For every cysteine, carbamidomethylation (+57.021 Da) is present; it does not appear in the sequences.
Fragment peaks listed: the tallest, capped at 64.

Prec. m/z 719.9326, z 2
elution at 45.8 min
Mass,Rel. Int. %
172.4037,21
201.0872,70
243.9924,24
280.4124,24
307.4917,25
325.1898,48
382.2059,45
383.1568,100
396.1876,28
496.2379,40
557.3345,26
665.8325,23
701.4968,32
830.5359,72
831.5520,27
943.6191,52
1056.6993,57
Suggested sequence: (pyro)-QAAELLESIILKK
Confidence: 0.90
Calculated monoisotopic mass: 1437.8443 Da; Explained intensity: 59%; Bond coverage: 4 of 12; Order taken from the database: Q1-E4, S8-K13
Assigned peaks: {"201.09": "internal AE", "383.16": "b(4)", "496.24": "b(5)", "701.50": "y(6)", "830.54": "y(7)", "943.62": "y(8)", "1056.70": "y(9)"}

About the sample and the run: Digestion of the proteins employed trypsin. The technique used to fragment the peptides was HCD.